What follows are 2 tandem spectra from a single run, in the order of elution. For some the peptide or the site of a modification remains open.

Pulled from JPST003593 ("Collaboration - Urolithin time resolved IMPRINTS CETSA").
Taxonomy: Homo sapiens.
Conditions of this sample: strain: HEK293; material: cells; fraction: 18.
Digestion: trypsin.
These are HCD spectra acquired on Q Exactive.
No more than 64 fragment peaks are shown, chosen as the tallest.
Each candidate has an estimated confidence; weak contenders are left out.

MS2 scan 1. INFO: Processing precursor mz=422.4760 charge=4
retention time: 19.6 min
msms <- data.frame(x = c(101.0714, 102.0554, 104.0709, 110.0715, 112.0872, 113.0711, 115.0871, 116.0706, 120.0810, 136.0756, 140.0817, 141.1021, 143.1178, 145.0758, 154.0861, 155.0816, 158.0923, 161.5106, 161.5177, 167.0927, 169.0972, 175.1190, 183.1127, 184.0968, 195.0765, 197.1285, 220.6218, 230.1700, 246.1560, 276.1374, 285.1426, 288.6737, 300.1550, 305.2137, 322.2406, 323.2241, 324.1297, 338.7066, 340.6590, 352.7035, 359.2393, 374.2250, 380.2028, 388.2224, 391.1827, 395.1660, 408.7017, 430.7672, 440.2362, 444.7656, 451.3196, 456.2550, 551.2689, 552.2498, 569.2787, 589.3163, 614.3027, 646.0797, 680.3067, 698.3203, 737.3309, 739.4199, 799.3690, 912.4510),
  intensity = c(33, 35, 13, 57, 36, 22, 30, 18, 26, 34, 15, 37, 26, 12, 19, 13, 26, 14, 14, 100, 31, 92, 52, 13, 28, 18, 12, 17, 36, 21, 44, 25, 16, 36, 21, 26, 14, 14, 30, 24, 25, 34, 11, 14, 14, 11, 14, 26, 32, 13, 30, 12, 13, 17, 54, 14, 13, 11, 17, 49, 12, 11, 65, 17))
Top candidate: [TMTpro]-RDQALTEEH[Carbamidomethyl]AR
ID confidence: 0.90
Error: -1.2 ppm | Share of listed intensity explained: 49% | From protein: Alpha-actinin-1 (ACTN1, P12814) | Position in protein: 614-624
Peak identities: 175.1190 -> y1 | 246.1560 -> y2 | 440.2362 -> y3 | 220.6218 -> y3++ | 569.2787 -> y4 | 285.1426 -> y4++ | 698.3203 -> y5 | 799.3690 -> y6 | 912.4510 -> y7 | 288.6737 -> b2++ | 352.7035 -> b3++ | 388.2224 -> b4++ | 444.7656 -> b5++ | 158.0923 -> y1-NH3 | 551.2689 -> y4-H2O | 552.2498 -> y4-NH3 | 276.1374 -> y4-H2O++ | 680.3067 -> y5-H2O | 340.6590 -> y5-H2O++ | 391.1827 -> y6-H2O++ | 395.1660 -> internal EH[Carbamidomethyl]A | 101.0714 -> imm. Q | 102.0554 -> imm. E | 110.0715 -> imm. H | 112.0872 -> imm. R-NH3 | 305.2137 -> whole tag

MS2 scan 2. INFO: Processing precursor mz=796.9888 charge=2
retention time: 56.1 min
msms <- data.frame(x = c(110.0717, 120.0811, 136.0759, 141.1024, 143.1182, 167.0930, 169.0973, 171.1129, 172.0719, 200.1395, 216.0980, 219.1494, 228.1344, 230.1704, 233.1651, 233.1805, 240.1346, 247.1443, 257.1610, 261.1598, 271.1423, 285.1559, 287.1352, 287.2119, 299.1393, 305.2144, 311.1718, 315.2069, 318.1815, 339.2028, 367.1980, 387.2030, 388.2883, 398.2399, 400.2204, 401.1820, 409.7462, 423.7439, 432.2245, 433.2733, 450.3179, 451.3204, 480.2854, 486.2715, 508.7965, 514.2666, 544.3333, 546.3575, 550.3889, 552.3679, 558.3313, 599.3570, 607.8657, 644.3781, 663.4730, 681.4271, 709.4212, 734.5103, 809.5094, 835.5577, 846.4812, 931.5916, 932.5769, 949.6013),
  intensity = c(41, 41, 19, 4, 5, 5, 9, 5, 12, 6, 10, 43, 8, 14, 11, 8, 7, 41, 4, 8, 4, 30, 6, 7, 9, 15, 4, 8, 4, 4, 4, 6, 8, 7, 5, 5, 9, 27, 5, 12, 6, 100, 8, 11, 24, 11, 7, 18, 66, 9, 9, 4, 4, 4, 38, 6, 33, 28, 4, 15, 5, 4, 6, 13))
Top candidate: VFIGNLNTALVK[TMTpro]
ID confidence: 0.50
Close rivals: VFIGNLNTAIVK[TMTpro] [0.50]
Mass alone cannot separate the I and L versions.
Peak identities (first sequence): 451.3204 -> y1 | 550.3889 -> y2 | 663.4730 -> y3 | 734.5103 -> y4 | 835.5577 -> y5 | 949.6013 -> y6 | 247.1443 -> b2 | 644.3781 -> b6 | 931.5916 -> y6-H2O | 932.5769 -> y6-NH3 | 514.2666 -> b5-NH3 | 219.1494 -> a2 | 143.1182 -> internal IG-CO | 171.1129 -> internal IG | 172.0719 -> internal GN | 200.1395 -> internal NL-CO | 216.0980 -> internal NT | 228.1344 -> internal NL | 233.1651 -> internal FI-CO | 261.1598 -> internal FI | 285.1559 -> internal IGN | 287.1352 -> internal NTA | 318.1815 -> internal FIG | 398.2399 -> internal IGNL | 400.2204 -> internal LNTA | 432.2245 -> internal FIGN | 120.0811 -> imm. F | 305.2144 -> whole tag